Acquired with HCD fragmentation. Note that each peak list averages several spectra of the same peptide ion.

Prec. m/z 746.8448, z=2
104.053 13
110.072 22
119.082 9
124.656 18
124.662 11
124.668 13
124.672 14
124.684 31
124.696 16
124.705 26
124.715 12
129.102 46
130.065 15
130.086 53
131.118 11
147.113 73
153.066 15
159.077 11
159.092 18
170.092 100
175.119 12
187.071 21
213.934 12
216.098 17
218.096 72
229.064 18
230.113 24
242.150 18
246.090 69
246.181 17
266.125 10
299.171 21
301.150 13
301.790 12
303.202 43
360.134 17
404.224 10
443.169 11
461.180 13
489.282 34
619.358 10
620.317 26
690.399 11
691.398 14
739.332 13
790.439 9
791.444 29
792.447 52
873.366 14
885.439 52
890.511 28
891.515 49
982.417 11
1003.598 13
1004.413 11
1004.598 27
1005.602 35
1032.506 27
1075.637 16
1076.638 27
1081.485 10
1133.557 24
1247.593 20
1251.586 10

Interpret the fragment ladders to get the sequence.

The neutral mass is 1491.675 Da for the 2+ precursor at m/z 746.8448.

y-ion ladder, read starting at the C-terminus, from H2O plus a proton (19.018):
y1 147.113: +128.095 = K
y2 246.181: +99.068 = V
y3 303.202: +57.021 = G
y4 489.282: +186.080 = W
y5 620.317: +131.035 = M
y7 885.439: +265.122 = possibly H + Q
y8 1032.506: +147.067 = F
y9 1133.557: +101.051 = T
y10 1247.593: +114.036 = N
Remaining mass between the last y ion and MH+: 245.09 = possibly M + N

For the b series, read from the N-terminus and start from a proton (1.007):
b2 246.090: +245.083 = possibly M + N
b3 360.134: +114.044 = N
b4 461.180: +101.046 = T
b? 873.366: +412.186 = a stretch that the mass alone does not identify
b? 1004.413: +131.047 = M

Together the steps give [245.083 Da]NTF[265.122 Da]MWGVK, with each open stretch written as its mass.

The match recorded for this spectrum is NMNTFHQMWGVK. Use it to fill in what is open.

245.083 = NM (calculated 245.083)
265.122 = HQ (calculated 265.117)
Calculated mass 1491.675 Da; observed 1491.675 Da.

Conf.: firm, 99%
Peaks accounted for:
- 104.053: imm. M
- 110.072: imm. H
- 129.102: y_1-H2O
- 130.086: y_1-NH3
- 147.113: y_1
- 159.092: imm. W
- 216.098: int. NT
- 218.096: a_2
- 229.064: b_2-NH3
- 246.090: b_2
- 246.181: y_2
- 266.125: int. HQ
- 303.202: y_3
- 360.134: b_3
- 443.169: b_4-H2O
- 461.180: b_4
- 489.282: y_4
- 620.317: y_5
- 873.366: b_7
- 885.439: y_7
- 1004.413: b_8
- 1032.506: y_8
- 1133.557: y_9
- 1247.593: y_10